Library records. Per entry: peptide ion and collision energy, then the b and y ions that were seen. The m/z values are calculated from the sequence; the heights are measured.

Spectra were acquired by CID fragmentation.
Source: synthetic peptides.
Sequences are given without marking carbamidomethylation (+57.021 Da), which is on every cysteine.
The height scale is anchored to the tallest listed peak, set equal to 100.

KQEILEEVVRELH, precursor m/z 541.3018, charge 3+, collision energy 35
```
[747.402,100%] (y_12²⁺)
[733.914,59%] (b_12²⁺)
[683.372,49%] (y_11²⁺)
[677.372,34%] (b_11²⁺)
[653.373,16%] (y_5)
[441.246,15%] (y_7²⁺)
[269.161,14%] (y_2)
[376.724,13%] (y_6²⁺)
[618.851,10%] (y_10²⁺)
[156.077,9%] (y_1)
[554.305,9%] (y_4)
[752.441,9%] (y_6)
[612.372,7%] (b_5)
[612.851,7%] (b_10²⁺)
[562.309,7%] (y_9²⁺)
[741.414,7%] (b_6)
[870.457,7%] (b_7)
[881.484,6%] (y_7)
[505.767,5%] (y_8²⁺)
[499.287,4%] (b_4)
[1010.527,4%] (y_8)
[969.525,3%] (b_8)
[371.211,3%] (b_6²⁺)
[386.203,3%] (b_3)
[485.266,3%] (b_8²⁺)
[1123.611,2%] (y_9)
[257.161,2%] (b_2)
[327.190,2%] (y_5²⁺)
[398.203,2%] (y_3)
[1236.695,1%] (y_10)
[277.656,1%] (y_4²⁺)
[1068.594,1%] (b_9)
[1353.737,1%] (b_11)
[250.147,1%] (b_4²⁺)
[534.800,1%] (b_9²⁺)
[1224.695,1%] (b_10)
[1365.737,1%] (y_11)
```

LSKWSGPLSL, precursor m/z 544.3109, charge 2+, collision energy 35
```
[869.488,100%] (b_8)
[887.499,79%] (y_8)
[486.292,76%] (y_5)
[478.764,68%] (b_9²⁺)
[602.330,66%] (b_5)
[219.134,51%] (y_2)
[759.404,41%] (y_7)
[515.298,35%] (b_4)
[974.531,31%] (y_9)
[429.271,29%] (y_4)
[659.351,26%] (b_6)
[573.324,25%] (y_6)
[201.123,23%] (b_2)
[487.769,21%] (y_9²⁺)
[956.520,20%] (b_9)
[329.218,19%] (b_3)
[435.248,14%] (b_8²⁺)
[756.404,11%] (b_7)
[378.706,3%] (b_7²⁺)
[444.253,3%] (y_8²⁺)
[330.179,2%] (b_6²⁺)
[332.218,2%] (y_3)
```

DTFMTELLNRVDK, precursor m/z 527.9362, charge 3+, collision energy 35
```
[683.363,100%] (y_11²⁺)
[609.829,36%] (y_10²⁺)
[544.309,17%] (y_9²⁺)
[217.082,8%] (b_2)
[493.785,4%] (y_8²⁺)
[429.264,3%] (y_7²⁺)
[495.191,3%] (b_4)
[364.150,2%] (b_3)
[517.309,1%] (y_4)
[316.180,1%] (y_5²⁺)
[718.348,1%] (b_12²⁺)
[733.887,1%] (y_12²⁺)
[372.722,1%] (y_6²⁺)
[660.834,1%] (b_11²⁺)
[262.140,1%] (y_2)
[361.208,1%] (y_3)
[631.352,1%] (y_5)
[596.238,1%] (b_5)
[951.449,1%] (b_8)
[838.365,1%] (b_7)
[259.158,1%] (y_4²⁺)
[744.436,1%] (y_6)
[986.563,1%] (y_8)
[857.520,1%] (y_7)
[1065.492,1%] (b_9)
```

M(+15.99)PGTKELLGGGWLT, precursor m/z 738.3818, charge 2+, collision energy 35
```
[678.853,100%] (b_13²⁺)
[622.311,61%] (b_12²⁺)
[664.864,38%] (y_13²⁺)
[886.470,24%] (b_8)
[590.293,14%] (y_6)
[1243.614,9%] (b_12)
[773.386,8%] (b_7)
[703.377,7%] (y_7)
[1057.535,7%] (b_11)
[943.492,6%] (b_9)
[1231.668,5%] (y_12)
[1000.513,4%] (b_10)
[1073.599,3%] (y_10)
[660.302,3%] (b_6)
[233.150,3%] (y_2)
[616.338,2%] (y_12²⁺)
[472.250,2%] (b_9²⁺)
[945.504,2%] (y_9)
[816.461,2%] (y_8)
[529.271,2%] (b_11²⁺)
[403.165,2%] (b_4)
[533.272,2%] (y_5)
[1174.647,2%] (y_11)
[531.260,2%] (b_5)
[419.229,1%] (y_3)
[245.095,1%] (b_2)
[587.827,1%] (y_11²⁺)
[302.117,1%] (b_3)
[476.250,1%] (y_4)
[1328.721,1%] (y_13)
[500.760,1%] (b_10²⁺)
[387.197,1%] (b_7²⁺)
[1356.698,1%] (b_13)
```